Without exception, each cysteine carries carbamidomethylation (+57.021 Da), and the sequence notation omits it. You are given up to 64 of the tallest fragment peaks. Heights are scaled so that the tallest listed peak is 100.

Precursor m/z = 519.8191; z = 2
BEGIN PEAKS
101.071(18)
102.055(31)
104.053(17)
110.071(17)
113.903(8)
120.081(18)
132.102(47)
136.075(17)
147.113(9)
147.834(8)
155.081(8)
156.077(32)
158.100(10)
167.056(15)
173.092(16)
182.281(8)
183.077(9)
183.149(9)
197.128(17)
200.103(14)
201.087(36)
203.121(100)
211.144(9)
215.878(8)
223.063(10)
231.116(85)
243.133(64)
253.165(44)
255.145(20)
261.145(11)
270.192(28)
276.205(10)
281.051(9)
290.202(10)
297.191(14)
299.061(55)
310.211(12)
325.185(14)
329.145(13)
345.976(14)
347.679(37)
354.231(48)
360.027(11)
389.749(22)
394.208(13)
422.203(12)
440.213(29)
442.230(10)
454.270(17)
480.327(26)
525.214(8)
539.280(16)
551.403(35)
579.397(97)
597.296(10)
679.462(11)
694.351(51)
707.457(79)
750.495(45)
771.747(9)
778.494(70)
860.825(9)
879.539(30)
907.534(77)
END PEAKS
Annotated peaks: y1 = 132.10 | y2 = 261.15 | b2 = 270.19 | b4 = 480.33 | b5 = 579.40 | b5 2+ = 290.20 | b6 = 707.46 | b6 2+ = 354.23 | b7 = 778.49 | b7 2+ = 389.75 | b8 = 907.53 | b8 2+ = 454.27 | y2-H2O = 243.13 | y4-H2O = 442.23 | b2-NH3 = 253.17 | a5 = 551.40 | a6 = 679.46 | a7 = 750.50 | a8 = 879.54 | int PLV = 310.21 | int QAE = 329.15 | imm. Q = 101.07 | imm. E = 102.06
Candidate: LRPLVQAEL (99%)
Calculated monoisotopic mass: 1037.6233 Da; Bond coverage: 6 of 8; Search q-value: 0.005; Measured neutral mass: 1037.624 Da

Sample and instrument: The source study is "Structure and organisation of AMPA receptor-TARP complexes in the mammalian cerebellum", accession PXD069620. The sample was prepared from Sus scrofa domesticus. Experimental condition: material: cerebellar synaptosome AMPA receptor complexes; treatment: GluA4 nanobody (Nb74) pull-down. The protease here was trypsin. The peptide ions were fragmented by HCD; the mass spectrometer was Q Exactive Plus.